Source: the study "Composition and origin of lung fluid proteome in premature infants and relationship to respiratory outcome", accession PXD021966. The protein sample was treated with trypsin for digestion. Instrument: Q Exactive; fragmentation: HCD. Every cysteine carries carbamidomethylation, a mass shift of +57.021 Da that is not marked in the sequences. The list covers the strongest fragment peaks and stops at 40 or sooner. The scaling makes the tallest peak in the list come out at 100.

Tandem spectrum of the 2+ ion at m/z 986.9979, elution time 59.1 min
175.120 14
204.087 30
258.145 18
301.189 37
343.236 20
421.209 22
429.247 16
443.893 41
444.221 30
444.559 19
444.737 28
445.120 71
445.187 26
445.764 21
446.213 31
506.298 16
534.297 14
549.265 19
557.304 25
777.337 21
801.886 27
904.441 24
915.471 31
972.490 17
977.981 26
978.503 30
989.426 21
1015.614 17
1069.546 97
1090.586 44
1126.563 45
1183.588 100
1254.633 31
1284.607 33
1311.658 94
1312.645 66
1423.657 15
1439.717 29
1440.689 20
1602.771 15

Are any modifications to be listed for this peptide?
No modifications to list.

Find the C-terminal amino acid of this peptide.
The residue is lysine (K).

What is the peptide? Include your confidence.
ISGLYQGAGGPGPGGFGAQGPK
Match probability: 0.99

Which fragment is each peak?
301.19: y3+ +GPK, 429.25: y4+ +Q, 557.30: y6+ +GA, 915.47: y10+, 972.49: y11+ +G, 1069.55: y12+ +P, 1126.56: y13+ +G, 1183.59: y14+ +G, 1254.63: y15+ +A, 1311.66: y16+ +G, 1439.72: y17+ +Q, 1602.77: y18+ +Y, 801.89: y18++, 258.15: b3+ +ISG, 534.30: b5+ +LY, 904.44: b10+, 506.30: a5+, 977.98: precursor-H2O++, 978.50: precursor-NH3++, 421.21: internal SGLY

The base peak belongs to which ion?
The signal at m/z 1183.588 is annotated y14+: the last 14 residues (GGPGPGGFGAQGPK), charge 1+.